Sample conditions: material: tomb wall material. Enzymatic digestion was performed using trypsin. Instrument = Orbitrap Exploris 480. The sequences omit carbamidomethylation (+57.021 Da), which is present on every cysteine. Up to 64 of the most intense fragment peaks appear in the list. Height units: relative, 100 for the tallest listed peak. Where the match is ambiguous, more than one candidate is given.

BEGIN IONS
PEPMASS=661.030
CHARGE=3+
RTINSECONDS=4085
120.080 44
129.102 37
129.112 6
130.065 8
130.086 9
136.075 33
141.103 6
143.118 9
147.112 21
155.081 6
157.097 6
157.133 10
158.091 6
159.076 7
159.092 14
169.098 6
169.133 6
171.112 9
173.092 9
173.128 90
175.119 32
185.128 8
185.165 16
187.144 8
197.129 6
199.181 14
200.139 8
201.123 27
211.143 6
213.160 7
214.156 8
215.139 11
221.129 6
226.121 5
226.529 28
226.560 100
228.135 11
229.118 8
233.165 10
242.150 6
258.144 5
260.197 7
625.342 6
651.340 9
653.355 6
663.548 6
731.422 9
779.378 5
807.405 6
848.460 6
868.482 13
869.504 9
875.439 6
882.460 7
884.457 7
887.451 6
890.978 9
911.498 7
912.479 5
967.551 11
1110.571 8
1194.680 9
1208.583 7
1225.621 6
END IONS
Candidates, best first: {"SLGSSNQINIVHATVEALK": "90%"}
PTMs: none
Formula: C85H145N25O29
Calculated monoisotopic mass: 1980.0640 Da
Intensity explained: 30%
Bonds covered: 8 of 18
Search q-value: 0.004
Precursor neutral mass: 1980.068 Da
Order not shown by the fragments: S1-L2, S4-I8, N9-I10, A13-A17
Fragment ions: 173.128 -> a2, 129.102 -> y1-18, 201.123 -> b2, 147.112 -> y1, 868.482 -> y8, 967.551 -> y9, 130.086 -> y1-17, 890.978 -> y17(2+), 731.422 -> y7, 1194.680 -> y11, 882.460 -> y17-17(2+), 260.197 -> y2, 258.144 -> b3